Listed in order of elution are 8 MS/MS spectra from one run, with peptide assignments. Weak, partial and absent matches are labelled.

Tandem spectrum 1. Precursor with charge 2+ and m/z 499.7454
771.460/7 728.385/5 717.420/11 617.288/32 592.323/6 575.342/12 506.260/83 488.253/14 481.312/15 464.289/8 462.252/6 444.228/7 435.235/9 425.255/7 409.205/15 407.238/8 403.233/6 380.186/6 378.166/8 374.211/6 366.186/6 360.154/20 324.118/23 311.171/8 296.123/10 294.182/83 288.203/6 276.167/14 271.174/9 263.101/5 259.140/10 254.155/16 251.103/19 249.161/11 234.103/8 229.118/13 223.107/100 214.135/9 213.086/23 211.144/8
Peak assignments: 294.182 is y2 | 409.205 is y3 | 506.260 is y4 | 251.103 is b2 | 488.253 is y4-H2O | 617.288 is y5-H2O | 366.186 is y6-NH3++ | 223.107 is a2 | 213.086 is internal-PD | 263.101 is internal-DF | 360.154 is internal-PDF
Top hit: SYIEPDFK
ID confidence: 0.65
Runners-up: nothing close

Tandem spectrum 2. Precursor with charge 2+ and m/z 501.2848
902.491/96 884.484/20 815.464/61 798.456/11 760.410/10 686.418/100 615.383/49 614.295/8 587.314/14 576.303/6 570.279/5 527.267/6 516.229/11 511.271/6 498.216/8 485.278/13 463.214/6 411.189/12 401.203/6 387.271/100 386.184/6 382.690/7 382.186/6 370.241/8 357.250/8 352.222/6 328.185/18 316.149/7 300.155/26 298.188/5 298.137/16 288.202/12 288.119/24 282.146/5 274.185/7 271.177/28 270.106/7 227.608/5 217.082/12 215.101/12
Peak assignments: 288.202 is y2 | 387.271 is y3 | 615.383 is y5 | 686.418 is y6 | 815.464 is y7 | 902.491 is y8 | 316.149 is b3 | 271.177 is y2-NH3 | 370.241 is y3-NH3 | 884.484 is y8-H2O | 298.137 is b3-H2O | 215.101 is internal-DV | 217.082 is internal-SE | 270.106 is internal-SEA-H2O | 288.119 is internal-SEA | 300.155 is internal-ALD | 328.185 is internal-LDV | 401.203 is internal-SEAL
Top hit: VSEALDVLR
ID confidence: 0.95
Runners-up: nothing close
Formula: C43H76N12O15
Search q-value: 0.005

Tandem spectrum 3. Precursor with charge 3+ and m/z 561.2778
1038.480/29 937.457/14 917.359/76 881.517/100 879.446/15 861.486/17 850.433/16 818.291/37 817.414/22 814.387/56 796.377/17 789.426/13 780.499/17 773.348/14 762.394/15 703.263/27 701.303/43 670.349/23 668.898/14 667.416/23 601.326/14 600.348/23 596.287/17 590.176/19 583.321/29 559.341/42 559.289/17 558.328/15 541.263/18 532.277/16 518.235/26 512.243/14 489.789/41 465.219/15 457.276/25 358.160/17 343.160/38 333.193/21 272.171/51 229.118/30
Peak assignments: 850.433 is y6 | 559.289 is y9-H2O++ | 814.387 is b8-H2O
Top hit: FERGGLDGFWGERR
ID confidence: 0.60
Runners-up: nothing close

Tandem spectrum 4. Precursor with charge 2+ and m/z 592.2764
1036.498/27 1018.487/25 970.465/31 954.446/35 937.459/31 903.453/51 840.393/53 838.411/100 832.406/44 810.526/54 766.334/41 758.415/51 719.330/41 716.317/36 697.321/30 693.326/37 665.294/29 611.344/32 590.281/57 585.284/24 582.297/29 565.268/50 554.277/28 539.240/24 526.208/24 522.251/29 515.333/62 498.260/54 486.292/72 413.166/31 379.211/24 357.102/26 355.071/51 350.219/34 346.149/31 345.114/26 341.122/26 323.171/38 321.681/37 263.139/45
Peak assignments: -
Top hit: none found

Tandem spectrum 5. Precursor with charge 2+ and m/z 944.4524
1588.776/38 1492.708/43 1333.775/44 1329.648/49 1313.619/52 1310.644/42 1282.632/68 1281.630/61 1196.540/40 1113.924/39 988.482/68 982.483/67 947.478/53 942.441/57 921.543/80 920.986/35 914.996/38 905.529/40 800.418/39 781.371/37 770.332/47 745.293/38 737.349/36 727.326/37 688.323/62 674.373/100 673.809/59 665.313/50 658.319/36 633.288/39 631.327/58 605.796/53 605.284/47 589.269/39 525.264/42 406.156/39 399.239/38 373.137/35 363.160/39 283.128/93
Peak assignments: -
Top hit: unidentified

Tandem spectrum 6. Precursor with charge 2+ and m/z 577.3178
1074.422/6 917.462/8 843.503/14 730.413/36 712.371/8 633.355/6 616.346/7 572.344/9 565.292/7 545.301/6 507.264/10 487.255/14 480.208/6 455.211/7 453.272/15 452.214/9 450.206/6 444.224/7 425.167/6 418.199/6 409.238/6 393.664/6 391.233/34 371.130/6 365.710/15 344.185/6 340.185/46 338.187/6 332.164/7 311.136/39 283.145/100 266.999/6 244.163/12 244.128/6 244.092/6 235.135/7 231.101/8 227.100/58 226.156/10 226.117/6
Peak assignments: 244.163 is y2 | 391.233 is y3 | 633.355 is y5 | 730.413 is y6 | 365.710 is y6++ | 843.503 is y7 | 311.136 is b2 | 226.156 is y2-H2O | 616.346 is y5-NH3 | 283.145 is a2 | 227.100 is internal-PE | 340.185 is internal-LPE | 453.272 is internal-LPEI | 487.255 is internal-PEIF
Top hit: FYLPEIFPK
ID confidence: 0.90
Runners-up: nothing close
Formula: C60H84N10O13
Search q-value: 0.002

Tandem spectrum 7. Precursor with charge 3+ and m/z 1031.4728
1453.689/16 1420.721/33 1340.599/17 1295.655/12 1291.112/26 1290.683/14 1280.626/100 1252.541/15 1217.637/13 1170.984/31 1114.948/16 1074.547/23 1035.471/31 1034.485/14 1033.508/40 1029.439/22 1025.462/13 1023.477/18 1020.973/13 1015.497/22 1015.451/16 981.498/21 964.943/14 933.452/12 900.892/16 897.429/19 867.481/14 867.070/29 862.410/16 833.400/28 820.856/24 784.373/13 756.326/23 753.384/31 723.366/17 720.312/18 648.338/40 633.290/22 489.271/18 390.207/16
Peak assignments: -
Top hit: no confident match

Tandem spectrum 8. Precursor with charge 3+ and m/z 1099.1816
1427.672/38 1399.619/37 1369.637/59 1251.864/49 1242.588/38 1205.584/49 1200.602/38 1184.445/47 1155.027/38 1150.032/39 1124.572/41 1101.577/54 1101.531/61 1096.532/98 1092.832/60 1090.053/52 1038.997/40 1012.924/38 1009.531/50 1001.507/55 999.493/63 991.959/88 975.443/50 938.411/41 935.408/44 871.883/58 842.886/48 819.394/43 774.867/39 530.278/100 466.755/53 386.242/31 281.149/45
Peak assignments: 935.408 is y16++ | 991.959 is y17++ | 1205.584 is y20++ | 1369.637 is y23++ | 999.493 is b9
Top hit: IEDSIEQAIQWLEGNQLAEADEFEDKM(+15.99)K
ID confidence: 0.60
Runners-up: nothing close

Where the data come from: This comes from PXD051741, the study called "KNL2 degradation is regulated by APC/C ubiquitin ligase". Sample from Arabidopsis thaliana. Recorded for this sample: extract: IgG bead affinity purification, in-gel tryptic digest. Enzyme used for proteolysis: trypsin. For these measurements the instrument was maXis.